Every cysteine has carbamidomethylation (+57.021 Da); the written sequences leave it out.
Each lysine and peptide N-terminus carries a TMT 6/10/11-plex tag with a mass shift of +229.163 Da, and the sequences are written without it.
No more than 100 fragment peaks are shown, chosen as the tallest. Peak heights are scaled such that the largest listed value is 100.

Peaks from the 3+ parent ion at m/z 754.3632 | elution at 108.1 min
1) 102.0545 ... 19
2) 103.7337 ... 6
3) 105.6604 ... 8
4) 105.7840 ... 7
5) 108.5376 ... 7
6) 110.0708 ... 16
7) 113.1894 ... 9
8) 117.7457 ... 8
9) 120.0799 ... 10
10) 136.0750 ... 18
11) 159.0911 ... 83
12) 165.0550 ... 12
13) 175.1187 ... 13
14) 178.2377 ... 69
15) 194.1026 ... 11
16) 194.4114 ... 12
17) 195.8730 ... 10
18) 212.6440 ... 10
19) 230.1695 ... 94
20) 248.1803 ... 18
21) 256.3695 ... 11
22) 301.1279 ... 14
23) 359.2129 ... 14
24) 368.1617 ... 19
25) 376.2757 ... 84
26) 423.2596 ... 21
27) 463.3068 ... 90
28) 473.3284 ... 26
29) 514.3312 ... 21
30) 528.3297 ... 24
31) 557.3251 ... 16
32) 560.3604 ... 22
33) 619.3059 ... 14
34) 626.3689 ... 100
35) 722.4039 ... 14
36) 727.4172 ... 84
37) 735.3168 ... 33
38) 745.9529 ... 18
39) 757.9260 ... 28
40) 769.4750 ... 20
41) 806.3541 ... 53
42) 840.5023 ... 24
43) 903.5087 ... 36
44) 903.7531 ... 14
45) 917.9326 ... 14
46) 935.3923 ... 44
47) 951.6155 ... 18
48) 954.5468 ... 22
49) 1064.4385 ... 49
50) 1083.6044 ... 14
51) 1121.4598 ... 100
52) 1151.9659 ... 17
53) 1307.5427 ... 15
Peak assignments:
- imm. E, 102.0545
- imm. Y, 136.0750
- imm. W, 159.0911
- cleaved tag, 230.1695
- internal WN, 301.1279
- y1, 376.2757
- y2, 463.3068
- y3, 626.3689
- y4, 727.4172
- b4, 735.3168
- b5, 806.3541
- y5, 840.5023
- b6, 935.3923
- y6, 954.5468
- b7, 1064.4385
- b8, 1121.4598
- b9, 1307.5427
Rank 1: SECEAEEGWNLTYSK (confident, 99%)
Molecular formula: C92[13C]8H151N21[15N]2O34S
Monoisotopic mass: 2260.0724 Da
Precursor mass error: -2.0 ppm
Share of listed intensity explained: 60%
Cleavages seen: 11 of 14
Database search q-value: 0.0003
Protein: START domain-containing protein (STARD10, A0ABI7ZHJ0)
Location: 78-92
Organism: Felis catus
Neutral mass: 2260.068 Da

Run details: Derived from Felis catus. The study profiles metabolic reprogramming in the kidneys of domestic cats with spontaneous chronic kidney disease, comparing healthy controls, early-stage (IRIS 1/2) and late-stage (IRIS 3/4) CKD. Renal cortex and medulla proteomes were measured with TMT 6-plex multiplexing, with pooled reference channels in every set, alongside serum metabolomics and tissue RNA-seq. The digestion used trypsin. The instrument was Orbitrap Fusion Lumos.